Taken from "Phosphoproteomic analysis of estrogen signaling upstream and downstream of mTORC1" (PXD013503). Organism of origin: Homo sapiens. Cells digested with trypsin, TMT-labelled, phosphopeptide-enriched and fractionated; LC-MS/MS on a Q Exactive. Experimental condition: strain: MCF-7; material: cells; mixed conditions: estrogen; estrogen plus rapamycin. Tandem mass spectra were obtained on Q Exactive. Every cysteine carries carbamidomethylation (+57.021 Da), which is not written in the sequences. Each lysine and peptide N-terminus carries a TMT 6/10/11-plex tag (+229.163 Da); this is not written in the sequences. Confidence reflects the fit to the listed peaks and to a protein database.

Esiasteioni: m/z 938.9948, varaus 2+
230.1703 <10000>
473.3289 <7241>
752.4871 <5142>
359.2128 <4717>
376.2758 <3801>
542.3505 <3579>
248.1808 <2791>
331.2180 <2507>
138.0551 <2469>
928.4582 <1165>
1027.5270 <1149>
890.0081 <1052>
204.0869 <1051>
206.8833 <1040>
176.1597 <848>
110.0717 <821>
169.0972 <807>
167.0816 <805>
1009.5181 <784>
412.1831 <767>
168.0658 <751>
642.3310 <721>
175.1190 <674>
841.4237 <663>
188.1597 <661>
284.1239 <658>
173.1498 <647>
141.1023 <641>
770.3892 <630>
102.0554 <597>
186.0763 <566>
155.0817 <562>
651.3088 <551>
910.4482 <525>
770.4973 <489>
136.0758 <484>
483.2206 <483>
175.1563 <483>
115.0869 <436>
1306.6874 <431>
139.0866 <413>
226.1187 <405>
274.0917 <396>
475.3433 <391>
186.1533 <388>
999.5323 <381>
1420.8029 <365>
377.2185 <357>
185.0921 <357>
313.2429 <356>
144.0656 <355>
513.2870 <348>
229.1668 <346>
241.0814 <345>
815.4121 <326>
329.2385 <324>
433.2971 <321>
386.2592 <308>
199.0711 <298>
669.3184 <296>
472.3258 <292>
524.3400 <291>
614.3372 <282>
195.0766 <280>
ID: EPGEQASVPLS[Phospho]PK (99%)
Molecular formula: C74[13C]8H136N17[15N]2O28P
Calculated monoisotopic mass: 1875.9749 Da
Peak assignments: 376.2758 is y1 +K, 473.3289 is y2 +P, 359.2128 is b1 +E, 513.2870 is b3 +PG, 642.3310 is b4 +E, 770.3892 is b5 +Q, 841.4237 is b6 +A, 928.4582 is b7 +S, 1027.5270 is b8 +V, 542.3505 is y3-H3PO4, 752.4871 is y5-H3PO4, 1420.8029 is y12-H3PO4, 910.4482 is b7-H2O, 1009.5181 is b8-H2O, 1306.6874 is b11-H3PO4, 331.2180 is a1, 614.3372 is a4, 999.5323 is a8, 890.0081 is p-H3PO4²⁺, 155.0817 is int PG, 284.1239 is int PGE, 412.1831 is int PGEQ, 483.2206 is int PGEQA, 102.0554 is imm(E), 230.1703 is cleaved tag